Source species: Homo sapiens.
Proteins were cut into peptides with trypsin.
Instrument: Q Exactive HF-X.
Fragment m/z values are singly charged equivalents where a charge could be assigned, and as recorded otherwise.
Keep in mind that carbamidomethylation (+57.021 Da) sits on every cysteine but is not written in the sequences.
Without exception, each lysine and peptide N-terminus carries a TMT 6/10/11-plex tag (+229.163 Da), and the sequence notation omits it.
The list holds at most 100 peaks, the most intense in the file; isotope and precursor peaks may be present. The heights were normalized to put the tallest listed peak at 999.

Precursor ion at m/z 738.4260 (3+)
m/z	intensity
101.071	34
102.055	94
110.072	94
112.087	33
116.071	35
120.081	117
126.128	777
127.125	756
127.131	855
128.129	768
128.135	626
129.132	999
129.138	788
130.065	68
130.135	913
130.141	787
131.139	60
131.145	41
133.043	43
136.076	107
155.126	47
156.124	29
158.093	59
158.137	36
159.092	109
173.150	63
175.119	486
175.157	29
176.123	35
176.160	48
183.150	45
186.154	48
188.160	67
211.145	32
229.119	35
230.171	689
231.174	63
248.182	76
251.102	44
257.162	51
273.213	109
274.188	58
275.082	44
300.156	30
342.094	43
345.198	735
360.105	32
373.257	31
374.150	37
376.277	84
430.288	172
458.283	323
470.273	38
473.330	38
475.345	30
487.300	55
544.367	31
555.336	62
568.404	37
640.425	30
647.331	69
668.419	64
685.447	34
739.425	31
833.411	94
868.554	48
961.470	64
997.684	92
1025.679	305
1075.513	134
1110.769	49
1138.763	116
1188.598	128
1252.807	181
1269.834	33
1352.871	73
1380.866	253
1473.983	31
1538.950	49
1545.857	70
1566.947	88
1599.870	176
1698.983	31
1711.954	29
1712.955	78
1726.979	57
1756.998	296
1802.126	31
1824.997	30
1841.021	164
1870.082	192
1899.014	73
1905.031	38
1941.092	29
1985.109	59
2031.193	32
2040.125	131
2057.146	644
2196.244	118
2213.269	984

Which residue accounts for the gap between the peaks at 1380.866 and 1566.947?
The difference is 186.081, which corresponds to tryptophan (W), residue mass 186.079.

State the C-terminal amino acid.
Arginine (R)

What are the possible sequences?
DLPIKLNQWCNVVR - confident, 99%

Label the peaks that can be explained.
129.132 [tag reporter], 2213.269 [p], 130.135 [tag reporter], 127.131 [tag reporter], 129.138 [tag reporter], 130.141 [tag reporter], 126.128 [tag reporter], 128.129 [tag reporter], 127.125 [tag reporter], 345.198 [b1], 230.171 [tag ion], 128.135 [tag reporter], 175.119 [y1], 458.283 [b2], 1025.679 [b5], 1380.866 [b8], 1252.807 [b7], 430.288 [a2], 1841.021 [b11], 1075.513 [y8], 1188.598 [y9], 1138.763 [b6], 159.092 [Imm-W], 833.411 [y6], 997.684 [a5], 1566.947 [b9], 1352.871 [a8], 1545.857 [y10], 647.331 [y5], 961.470 [y7], 668.419 [b4], 231.174 [tag ion M+1], 555.336 [b3], 131.139 [tag reporter], 158.093 [y1-17], 274.188 [y2], 1726.979 [b10], 487.300 [y4], 257.162 [y2-17], 1110.769 [a6], 1538.950 [a9], 133.043 [Imm-C(cam)], 131.145 [tag reporter], 470.273 [y4-17], 374.150 [int CNV], 568.404 [int PIK], 176.123 [y1 M+1], 101.071 [Imm-Q], 112.087 [Imm-R-17], 1698.983 [a10], 373.257 [y3], 640.425 [a4]